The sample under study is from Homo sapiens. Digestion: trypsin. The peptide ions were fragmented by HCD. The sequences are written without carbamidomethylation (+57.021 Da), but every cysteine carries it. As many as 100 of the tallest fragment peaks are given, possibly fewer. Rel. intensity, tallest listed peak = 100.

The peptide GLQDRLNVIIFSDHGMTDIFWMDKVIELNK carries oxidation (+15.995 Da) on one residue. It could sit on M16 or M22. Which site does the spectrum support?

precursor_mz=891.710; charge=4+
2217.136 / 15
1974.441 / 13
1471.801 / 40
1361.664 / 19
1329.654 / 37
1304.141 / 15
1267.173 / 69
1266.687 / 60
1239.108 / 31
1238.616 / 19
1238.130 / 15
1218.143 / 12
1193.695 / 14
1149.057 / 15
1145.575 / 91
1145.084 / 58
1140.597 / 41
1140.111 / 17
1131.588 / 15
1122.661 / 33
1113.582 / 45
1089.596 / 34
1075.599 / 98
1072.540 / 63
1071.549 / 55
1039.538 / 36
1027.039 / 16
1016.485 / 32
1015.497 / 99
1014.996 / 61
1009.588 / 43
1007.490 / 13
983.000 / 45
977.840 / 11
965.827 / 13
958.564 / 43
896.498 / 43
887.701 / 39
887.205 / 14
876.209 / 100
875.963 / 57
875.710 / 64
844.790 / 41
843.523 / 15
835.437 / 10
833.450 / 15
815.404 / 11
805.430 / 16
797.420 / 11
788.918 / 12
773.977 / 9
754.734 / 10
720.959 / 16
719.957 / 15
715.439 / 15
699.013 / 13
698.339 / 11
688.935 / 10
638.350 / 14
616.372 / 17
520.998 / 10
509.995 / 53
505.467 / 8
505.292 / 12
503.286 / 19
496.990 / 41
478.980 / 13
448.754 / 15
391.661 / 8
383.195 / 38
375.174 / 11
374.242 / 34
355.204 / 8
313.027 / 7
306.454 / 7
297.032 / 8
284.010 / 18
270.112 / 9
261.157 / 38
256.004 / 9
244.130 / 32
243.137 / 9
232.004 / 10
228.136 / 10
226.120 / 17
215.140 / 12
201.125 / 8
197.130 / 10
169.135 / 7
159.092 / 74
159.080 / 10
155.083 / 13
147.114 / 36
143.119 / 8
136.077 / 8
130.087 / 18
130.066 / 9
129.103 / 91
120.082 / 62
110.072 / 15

Modification at M16 explains b18++ at 1014.996, b19++ at 1071.549 and b20++ at 1145.084; modification at M22 does not. It is on M16, making the peptide GLQDRLNVIIFSDHGM[+15.9949]TDIFWMDKVIELNK.

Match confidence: confident, 99%
Peak labels:
- y1, 147.11
- y2, 261.16
- y3, 374.24
- y4, 503.29
- y5, 616.37
- y6, 715.44
- y7, 843.52
- y8, 958.56
- y9, 1089.60
- y10++, 638.35
- y17+++, 698.34
- b7, 797.42
- b8, 896.50
- b8++, 448.75
- b9, 1009.59
- b9++, 505.29
- b10, 1122.66
- b13, 1471.80
- b15++, 833.45
- b18++, 1015.00
- b19++, 1071.55
- b20++, 1145.08
- b21++, 1238.13
- y1-H2O, 129.10
- y1-NH3, 130.09
- y2-NH3, 244.13
- y4-H2O++, 243.14
- a2, 143.12
- p-CH4SO++++, 875.71
- p-H2O++++, 887.21
- internal MDK, 375.17
- H immonium, 110.07
- F immonium, 120.08
- W immonium, 159.09
- p-CH4SO++++ iso1, 875.96
- p-CH4SO++++ iso2, 876.21
- b18++ iso1, 1015.50